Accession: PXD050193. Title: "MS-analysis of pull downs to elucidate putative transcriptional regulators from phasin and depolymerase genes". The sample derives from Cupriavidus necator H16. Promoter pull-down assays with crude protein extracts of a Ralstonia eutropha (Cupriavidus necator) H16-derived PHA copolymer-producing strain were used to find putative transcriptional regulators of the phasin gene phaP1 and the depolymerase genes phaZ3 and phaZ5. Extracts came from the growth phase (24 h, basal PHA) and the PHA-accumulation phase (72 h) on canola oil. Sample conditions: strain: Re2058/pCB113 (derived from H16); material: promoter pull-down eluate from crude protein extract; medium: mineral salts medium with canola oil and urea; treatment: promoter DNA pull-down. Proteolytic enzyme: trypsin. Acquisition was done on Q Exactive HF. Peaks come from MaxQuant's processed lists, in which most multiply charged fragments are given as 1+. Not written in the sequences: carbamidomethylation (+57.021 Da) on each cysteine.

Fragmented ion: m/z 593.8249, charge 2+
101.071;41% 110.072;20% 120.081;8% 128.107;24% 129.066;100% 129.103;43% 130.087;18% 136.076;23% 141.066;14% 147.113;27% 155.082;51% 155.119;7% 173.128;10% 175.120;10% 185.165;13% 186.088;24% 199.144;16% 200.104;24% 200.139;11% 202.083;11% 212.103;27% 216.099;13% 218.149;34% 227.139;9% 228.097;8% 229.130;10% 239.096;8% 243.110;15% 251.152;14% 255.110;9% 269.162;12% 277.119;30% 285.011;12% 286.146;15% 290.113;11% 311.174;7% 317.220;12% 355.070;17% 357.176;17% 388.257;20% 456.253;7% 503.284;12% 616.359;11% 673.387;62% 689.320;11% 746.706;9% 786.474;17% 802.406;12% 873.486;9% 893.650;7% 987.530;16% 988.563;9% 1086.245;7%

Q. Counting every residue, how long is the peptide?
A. 14 residues long.

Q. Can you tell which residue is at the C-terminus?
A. Lysine, symbol K.

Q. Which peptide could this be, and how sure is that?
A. AGAGGSIGIDAVAK [0.99]

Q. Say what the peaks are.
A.
b2: 129.066
y7: 673.387
y1-H2O: 129.103
a2: 101.071
y2: 218.149
y1: 147.113
int. GAG: 186.088
b3: 200.104
y4: 388.257
y1-NH3: 130.087
y8: 786.474
int. GIDA: 357.176
int. GAGG: 243.110
y5: 503.284
y3: 317.220
y2-H2O: 200.139
int. GGS: 202.083

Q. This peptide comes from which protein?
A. Tripartite tricarboxylate transporter substrate binding protein (E6A55_00410, A0AAE5ZC09), residues 72 to 85 (not unique: other genes encoding it, 1).